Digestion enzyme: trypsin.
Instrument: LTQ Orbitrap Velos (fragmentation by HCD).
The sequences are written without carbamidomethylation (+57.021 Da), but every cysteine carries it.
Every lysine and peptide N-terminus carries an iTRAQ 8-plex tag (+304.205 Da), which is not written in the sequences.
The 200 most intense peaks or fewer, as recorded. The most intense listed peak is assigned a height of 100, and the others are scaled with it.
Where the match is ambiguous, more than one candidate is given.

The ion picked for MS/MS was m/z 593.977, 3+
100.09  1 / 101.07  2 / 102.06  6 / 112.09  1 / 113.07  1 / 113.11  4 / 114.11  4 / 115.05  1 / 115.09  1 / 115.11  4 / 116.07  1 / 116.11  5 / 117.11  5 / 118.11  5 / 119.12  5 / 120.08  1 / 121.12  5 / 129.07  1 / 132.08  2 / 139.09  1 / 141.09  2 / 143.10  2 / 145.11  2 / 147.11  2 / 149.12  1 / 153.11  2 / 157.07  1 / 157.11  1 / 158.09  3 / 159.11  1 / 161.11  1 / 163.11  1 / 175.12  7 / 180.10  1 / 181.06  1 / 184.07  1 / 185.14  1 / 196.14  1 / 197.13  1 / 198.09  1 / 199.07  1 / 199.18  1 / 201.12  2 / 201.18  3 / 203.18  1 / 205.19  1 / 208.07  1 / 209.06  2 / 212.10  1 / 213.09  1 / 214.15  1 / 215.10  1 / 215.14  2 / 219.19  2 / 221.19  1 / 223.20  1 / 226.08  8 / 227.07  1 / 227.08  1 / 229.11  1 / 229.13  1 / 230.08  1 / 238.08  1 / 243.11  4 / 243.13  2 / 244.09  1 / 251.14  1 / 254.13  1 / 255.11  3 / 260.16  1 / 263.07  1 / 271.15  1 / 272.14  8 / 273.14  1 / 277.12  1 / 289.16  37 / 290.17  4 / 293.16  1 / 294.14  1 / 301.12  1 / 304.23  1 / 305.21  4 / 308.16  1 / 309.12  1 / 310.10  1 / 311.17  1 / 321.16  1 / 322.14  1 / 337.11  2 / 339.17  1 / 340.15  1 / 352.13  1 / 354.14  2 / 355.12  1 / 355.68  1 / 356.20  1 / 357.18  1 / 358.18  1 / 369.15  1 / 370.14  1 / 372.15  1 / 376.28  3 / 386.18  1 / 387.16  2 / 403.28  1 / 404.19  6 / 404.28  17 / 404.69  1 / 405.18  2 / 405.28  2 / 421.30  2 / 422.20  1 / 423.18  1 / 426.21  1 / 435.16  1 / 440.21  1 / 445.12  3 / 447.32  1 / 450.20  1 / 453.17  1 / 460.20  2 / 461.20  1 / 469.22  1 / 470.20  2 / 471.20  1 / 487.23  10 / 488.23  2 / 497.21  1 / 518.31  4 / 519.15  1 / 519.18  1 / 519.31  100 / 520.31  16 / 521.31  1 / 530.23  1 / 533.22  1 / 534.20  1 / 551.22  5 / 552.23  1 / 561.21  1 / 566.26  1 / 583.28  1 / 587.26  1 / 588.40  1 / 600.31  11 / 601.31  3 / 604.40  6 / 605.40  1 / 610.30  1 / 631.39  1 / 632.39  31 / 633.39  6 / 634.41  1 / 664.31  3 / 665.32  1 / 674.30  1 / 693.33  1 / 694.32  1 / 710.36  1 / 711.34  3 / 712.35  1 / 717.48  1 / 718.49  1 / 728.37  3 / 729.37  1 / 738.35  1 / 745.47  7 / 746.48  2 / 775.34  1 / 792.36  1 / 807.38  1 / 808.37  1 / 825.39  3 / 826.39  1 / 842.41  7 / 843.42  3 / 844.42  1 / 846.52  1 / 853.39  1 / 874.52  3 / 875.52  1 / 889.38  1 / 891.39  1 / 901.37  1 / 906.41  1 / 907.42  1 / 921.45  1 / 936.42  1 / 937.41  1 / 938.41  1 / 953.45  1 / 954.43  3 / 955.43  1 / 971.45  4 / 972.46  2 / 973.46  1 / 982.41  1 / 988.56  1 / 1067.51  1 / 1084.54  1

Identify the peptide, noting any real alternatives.
VDILENQLM[Oxidation]DNR (very high, 99%)

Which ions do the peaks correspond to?
b2 at 519.31 | y2 at 289.16 | b3 at 632.39 | b1 at 404.28 | b2 M+1 at 520.31 | y5-64 at 600.31 | y4-64 at 487.23 | y2-17 at 272.14 | int. EN-18 at 226.08 | y1 at 175.12 | y7-64 at 842.41 | b4 at 745.47 | a3 at 604.40 | b3 M+1 at 633.39 | E immonium at 102.06 | y3 at 404.19 | tag reporter at 118.11 | y4 at 551.22 | tag reporter at 117.11 | tag reporter at 121.12 | tag reporter at 119.12 | tag reporter at 116.11 | tag reporter at 115.11 | tag reporter at 113.11 | tag reporter at 114.11 | tag ion at 305.21 | int. NQ at 243.11 | y8-64 at 971.45 | y2 M+1 at 290.17 | y6-64 at 728.37 | b5 at 874.52 | y5 at 664.31 | y1-17 at 158.09 | y5-64 M+1 at 601.31 | a1 at 376.28 | y7-64 M+1 at 843.42 | y3-17 at 387.16 | int. ENQ-18 at 354.14 | int. LE at 243.13 | b4 M+1 at 746.48 | Q immonium at 101.07 | y4-64 M+1 at 488.23 | int. LE-28 at 215.14 | int. DI-28 at 201.12 | b1 M+1 at 405.28 | y8-64 M+1 at 972.46 | a3 M+1 at 605.40 | R-17 immonium at 112.09 | a4 at 717.48 | b2 M+2 at 521.31 | int. EN at 244.09 | y7 at 906.41 | y4 M+1 at 552.23 | int. ENQ at 372.15 | y2-17 M+1 at 273.14 | y6-64 M+1 at 729.37 | int. LEN-18 at 339.17 | y6-17 at 775.34 | b5 M+1 at 875.52 | y5 M+1 at 665.32 | int. DI at 229.11 | int. EN-18 M+1 at 227.08 | y6 at 792.36 | y3-18 at 386.18 | b3 M+2 at 634.41 | b6 at 988.56 | y1-18 at 157.11 | y7 M+1 at 907.42 | int. M[Oxidation]D at 263.07 | y2-18 at 271.15 | a5 at 846.52 | int. LEN at 357.18 | y9-64 at 1084.54 | y4-17 at 534.20 | y7-17 at 889.38 | y8-64 M+2 at 973.46 | a4 M+1 at 718.49 | int. DN at 230.08 | y9-17^2 at 566.26 | int. NQL at 356.20 | y4-18 at 533.22 | y7-64 M+2 at 844.42

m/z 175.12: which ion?
m/z: 175.12 | Ion: y1 | Description: the last residue (R), charge 1+

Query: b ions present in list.
b1, b2, b3, b4, b5 and b6.

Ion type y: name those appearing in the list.
y1, y2, y3, y4, y5, y6 and y7.

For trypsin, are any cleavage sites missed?
None present.